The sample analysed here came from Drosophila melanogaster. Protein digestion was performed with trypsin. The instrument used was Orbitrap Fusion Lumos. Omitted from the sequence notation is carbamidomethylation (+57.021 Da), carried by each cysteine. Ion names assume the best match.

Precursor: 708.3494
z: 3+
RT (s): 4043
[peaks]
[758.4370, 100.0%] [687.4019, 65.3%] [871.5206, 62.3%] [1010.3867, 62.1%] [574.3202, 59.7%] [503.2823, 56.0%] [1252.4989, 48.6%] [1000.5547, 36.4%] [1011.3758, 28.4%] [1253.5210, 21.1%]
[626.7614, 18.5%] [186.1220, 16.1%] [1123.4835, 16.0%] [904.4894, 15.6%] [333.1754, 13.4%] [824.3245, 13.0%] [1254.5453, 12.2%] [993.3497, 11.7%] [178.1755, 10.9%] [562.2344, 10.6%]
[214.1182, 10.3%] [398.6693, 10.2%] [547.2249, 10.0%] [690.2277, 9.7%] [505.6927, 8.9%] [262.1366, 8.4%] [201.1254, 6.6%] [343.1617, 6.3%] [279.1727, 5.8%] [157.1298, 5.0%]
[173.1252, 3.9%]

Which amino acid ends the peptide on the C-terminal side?
Lysine, written K.

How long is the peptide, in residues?
The peptide is 20 residues long.

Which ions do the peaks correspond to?
186.1220,a2
214.1182,b2
262.1366,y2
333.1754,y3
343.1617,b3
503.2823,y5
547.2249,b5
574.3202,y6
687.4019,y7
758.4370,y8
824.3245,b7
871.5206,y9
993.3497,b9-NH3
1000.5547,y10
1010.3867,b9
1123.4835,b10
1252.4989,b11

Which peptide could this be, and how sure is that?
NVEGM[Oxidation]NYADIEIALAGLADK - very strong, 99%

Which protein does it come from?
Dihydrolipoyllysine-residue succinyltransferase component of 2-oxoglutarate dehydrogenase complex, mitochondrial (Dlst, Q9VGQ1), residues 349 to 368.

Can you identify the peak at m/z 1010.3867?
What appears at m/z 1010.3867 is b9, namely the first 9 residues (NVEGMNYAD), charge 1+.

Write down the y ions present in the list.
y2, y3, y5, y6, y7, y8, y9 and y10.